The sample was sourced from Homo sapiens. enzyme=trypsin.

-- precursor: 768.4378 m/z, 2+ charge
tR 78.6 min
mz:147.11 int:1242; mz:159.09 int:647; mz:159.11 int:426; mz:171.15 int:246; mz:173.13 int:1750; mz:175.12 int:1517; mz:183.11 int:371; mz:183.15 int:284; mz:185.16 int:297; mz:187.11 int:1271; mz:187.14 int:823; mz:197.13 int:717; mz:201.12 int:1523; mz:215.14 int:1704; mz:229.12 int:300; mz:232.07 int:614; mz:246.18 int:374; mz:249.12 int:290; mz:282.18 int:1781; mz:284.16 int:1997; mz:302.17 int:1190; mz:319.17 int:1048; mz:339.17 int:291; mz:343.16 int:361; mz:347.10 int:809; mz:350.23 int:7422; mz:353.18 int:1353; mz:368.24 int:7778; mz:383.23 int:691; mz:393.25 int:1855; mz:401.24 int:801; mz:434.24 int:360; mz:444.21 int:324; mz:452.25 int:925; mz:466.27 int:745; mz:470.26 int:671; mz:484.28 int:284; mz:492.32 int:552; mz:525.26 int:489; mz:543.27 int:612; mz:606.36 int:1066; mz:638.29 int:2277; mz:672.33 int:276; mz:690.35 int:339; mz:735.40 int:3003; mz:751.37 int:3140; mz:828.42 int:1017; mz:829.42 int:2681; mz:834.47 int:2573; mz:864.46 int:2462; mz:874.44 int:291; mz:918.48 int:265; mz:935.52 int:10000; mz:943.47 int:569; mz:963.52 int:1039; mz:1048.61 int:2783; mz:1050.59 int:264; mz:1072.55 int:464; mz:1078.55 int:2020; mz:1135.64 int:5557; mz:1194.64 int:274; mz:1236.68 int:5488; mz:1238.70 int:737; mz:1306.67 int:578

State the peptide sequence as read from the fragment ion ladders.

In neutral form, the 2+ precursor at m/z 768.4378 has a mass of 1534.861 Da.

Reading the y ions from the C-terminus, with water plus a proton (19.018) as the start:
y1 147.11: +128.09 = K
y2 246.18: +99.07 = V
y3 393.25: +147.07 = F
y4 492.32: +99.07 = V
y5 606.36: +114.04 = N
y6 735.40: +129.04 = E
y7 834.47: +99.07 = V
y8 935.52: +101.05 = T
y9 1048.61: +113.09 = L/I
y10 1135.64: +87.03 = S
y11 1236.68: +101.04 = T
Whole peptide (MH+) minus the last y ion: 299.19 = an open gap

b series, read from the N-terminus, starting from a proton (1.007):
b2 187.11: +186.10 = perhaps S + V (order unknown)
b4 401.24: +214.13 = perhaps L/I + T (order unknown)

The complement of y 1236.68 lies 113.09 from b 187.11: L/I

Putting the steps together: [gap 186.10]LTSLTVENVFVK. This is not a full sequence. Each L may be isoleucine.

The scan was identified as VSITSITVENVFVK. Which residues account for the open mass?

Gap 186.10 -> VS (186.100)
Total: 1534.861 Da calculated, 1534.861 Da from the precursor.

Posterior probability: 0.99
Annotation: {"935.52": "y8", "1135.64": "y10", "1236.68": "y11", "735.40": "y6", "1048.61": "y9", "834.47": "y7", "284.16": "internal SIT-H2O", "393.25": "y3", "282.18": "b3-H2O", "173.13": "internal SI-CO", "215.14": "internal IT", "201.12": "internal SI", "187.11": "b2", "147.11": "y1", "302.17": "internal SIT", "606.36": "y5", "187.14": "internal IT-CO", "401.24": "b4", "197.13": "internal IT-H2O", "383.23": "b4-H2O", "470.26": "b5-H2O", "492.32": "y4", "159.11": "a2", "246.18": "y2", "183.11": "internal SI-H2O", "343.16": "internal VEN", "229.12": "internal VE"}